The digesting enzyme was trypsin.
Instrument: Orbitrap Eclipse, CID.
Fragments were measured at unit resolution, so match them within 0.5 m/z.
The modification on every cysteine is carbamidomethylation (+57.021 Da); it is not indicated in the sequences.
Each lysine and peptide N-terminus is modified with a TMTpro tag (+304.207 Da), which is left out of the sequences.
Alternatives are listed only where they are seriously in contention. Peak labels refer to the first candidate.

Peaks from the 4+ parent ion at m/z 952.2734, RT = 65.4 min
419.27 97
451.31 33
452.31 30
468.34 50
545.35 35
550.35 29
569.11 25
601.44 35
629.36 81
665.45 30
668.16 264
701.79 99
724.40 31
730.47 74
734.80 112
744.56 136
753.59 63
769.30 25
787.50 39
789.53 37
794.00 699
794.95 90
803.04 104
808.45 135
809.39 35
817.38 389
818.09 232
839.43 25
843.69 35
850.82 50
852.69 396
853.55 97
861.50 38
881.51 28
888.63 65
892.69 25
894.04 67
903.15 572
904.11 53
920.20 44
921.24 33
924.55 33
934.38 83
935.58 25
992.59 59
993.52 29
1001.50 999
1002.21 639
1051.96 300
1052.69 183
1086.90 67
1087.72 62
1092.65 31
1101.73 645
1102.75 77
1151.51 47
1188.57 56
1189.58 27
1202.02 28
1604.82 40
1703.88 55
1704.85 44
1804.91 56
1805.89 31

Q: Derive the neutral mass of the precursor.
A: 3805.064 Da, where the mass equals 4 times (m/z − 1.00728).

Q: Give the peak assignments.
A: 451.31 y1+ +K, 550.35 y2+ +V, 665.45 y3+ +D, 861.50 y5+ +PV, 817.38 y9++, 1001.50 y13++, 701.79 y14+++ +T, 1101.73 y15++ +V, 734.80 y15+++, 1151.51 y16++ +V, 1202.02 y17++ +T, 468.34 b1+ +Y, 808.45 b5+, 992.59 b7+ +PS, 1188.57 b9+ +PV, 1604.82 b13+, 803.04 b13++, 1703.88 b14+ +V, 852.69 b14++, 1804.91 b15+ +T, 903.15 b15++, 1092.65 y15-H2O++, 894.04 b15-H2O++, 1051.96 y14++ or b18++, 809.39 b5+ iso1, 993.52 b7+ iso1, 1189.58 b9+ iso1, 1704.85 b14+ iso1, 1805.89 b15+ iso1

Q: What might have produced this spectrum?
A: YGPGEPSPVSETVVTPEAAPEKNPVDVK
Confidence: very strong
Also possible: n/a

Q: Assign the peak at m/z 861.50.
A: That peak, m/z 861.50, is y5+: the last 5 residues (PVDVK), charge 1+.

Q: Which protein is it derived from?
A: Neural cell adhesion molecule L1 (L1CAM, P32004), residues 695 to 722.

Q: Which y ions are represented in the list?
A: y1, y2, y3, y5, y9, y13, y14, y15, y16 and y17.

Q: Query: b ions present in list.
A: b1, b5, b7, b9, b13, b14 and b15.